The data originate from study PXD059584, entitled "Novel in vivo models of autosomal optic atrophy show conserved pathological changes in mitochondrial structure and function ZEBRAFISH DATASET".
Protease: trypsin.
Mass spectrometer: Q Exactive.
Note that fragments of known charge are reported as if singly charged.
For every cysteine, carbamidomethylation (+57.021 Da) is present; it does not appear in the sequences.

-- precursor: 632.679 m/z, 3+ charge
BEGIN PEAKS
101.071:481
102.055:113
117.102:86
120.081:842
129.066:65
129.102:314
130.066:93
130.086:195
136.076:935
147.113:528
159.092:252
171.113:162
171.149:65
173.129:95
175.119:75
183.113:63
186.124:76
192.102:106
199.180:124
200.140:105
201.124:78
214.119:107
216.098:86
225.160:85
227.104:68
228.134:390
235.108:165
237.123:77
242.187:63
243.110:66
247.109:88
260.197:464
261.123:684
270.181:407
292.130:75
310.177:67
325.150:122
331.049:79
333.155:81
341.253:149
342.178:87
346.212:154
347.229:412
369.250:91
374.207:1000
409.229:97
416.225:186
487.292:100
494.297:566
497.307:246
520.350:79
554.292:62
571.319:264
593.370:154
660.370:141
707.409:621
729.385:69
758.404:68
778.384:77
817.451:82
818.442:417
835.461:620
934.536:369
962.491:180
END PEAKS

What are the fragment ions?
Y immonium (136.076), F immonium (120.081), y6 (707.409), y7 (835.461), y4 (494.297), y1 (147.113), Q immonium (101.071), y2 (260.197), y7-NH3 (818.442), y3 (347.229), b3 (270.181), int VQ (228.134), y8 (934.536), y1-H2O (129.102), b5 (497.307), y1-NH3 (130.086), b9 (962.491), int FS (235.108), b2 (171.113), y5 (593.370), a4 (341.253), b6 (660.370), int NV (214.119), int VQ-CO (200.140), y7-H2O^2+ (409.229), int SL-CO (173.129), b4 (369.250), int VQN (342.178), int SQ (216.098), y7-H2O (817.451), int SL (201.124), int NV-CO (186.124), int QY (292.130), int QN (243.110), a3 (242.187), int SL-H2O (183.113)

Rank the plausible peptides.
1. IGVVQYSSQVQNVFSLK - near certain

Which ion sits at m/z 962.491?
The ion observed at m/z 962.491 is b9. It represents the first 9 residues (IGVVQYSSQ), charge 1+.

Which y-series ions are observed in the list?
y1, y2, y3, y4, y5, y6, y7 and y8.

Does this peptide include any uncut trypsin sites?
No missed cleavages.

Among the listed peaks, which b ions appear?
b2, b3, b4, b5, b6 and b9.